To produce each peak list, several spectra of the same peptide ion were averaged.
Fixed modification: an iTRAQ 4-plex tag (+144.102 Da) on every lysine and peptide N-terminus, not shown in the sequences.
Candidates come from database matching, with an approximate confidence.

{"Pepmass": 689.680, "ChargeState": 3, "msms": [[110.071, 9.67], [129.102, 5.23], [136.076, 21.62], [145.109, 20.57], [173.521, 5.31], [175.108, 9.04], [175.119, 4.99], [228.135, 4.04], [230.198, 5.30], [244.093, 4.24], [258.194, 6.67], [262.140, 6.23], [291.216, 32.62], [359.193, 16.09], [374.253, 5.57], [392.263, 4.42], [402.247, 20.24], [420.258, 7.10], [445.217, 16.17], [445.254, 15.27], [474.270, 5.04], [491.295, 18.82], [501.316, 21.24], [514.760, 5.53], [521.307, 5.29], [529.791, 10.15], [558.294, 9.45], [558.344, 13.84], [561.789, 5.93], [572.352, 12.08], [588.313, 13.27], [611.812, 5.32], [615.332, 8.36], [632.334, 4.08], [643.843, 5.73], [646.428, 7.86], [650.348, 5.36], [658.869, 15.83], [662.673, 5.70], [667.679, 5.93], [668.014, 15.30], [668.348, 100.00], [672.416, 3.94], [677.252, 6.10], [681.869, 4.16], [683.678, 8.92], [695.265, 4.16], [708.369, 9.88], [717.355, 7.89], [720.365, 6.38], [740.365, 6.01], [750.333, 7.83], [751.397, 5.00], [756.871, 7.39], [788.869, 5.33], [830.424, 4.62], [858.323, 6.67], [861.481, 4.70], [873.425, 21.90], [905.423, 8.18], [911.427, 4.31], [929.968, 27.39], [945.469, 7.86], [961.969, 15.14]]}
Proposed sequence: LSQDEIDRM[+15.9949]VNDAEK
Conf.: near certain, 99%
Theoretical neutral mass: 2066.0194 Da | Matched intensity: 47% | Cleavages seen: 8 of 14 | Residues the ladder does not order: S2-D4, I6-D7, R8-V10, N11-D12
Peak identities:
ion	m/z
precursor-CH4SO^3+	668.348
y(1)	291.216
y(14)-CH4SO^2+	873.425
whole tag	145.109
y(2)-H2O	402.247
y(3)	491.295
b(4)	588.313
y(8)-CH4SO^2+	529.791
y(11)-CH4SO^2+	708.369
precursor-H2O^3+	683.678
y(14)^2+	905.423
b(5)	717.355
b(7)	945.469
y(2)	420.258
b(1)	258.194
y(5)	720.365
y(11)^2+	740.365
y(8)^2+	561.789
b(12)^2+	788.869
a(1)	230.198
y(3)-NH3	474.270

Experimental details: Sampled organism(s): Plasmodium falciparum. These are HCD spectra.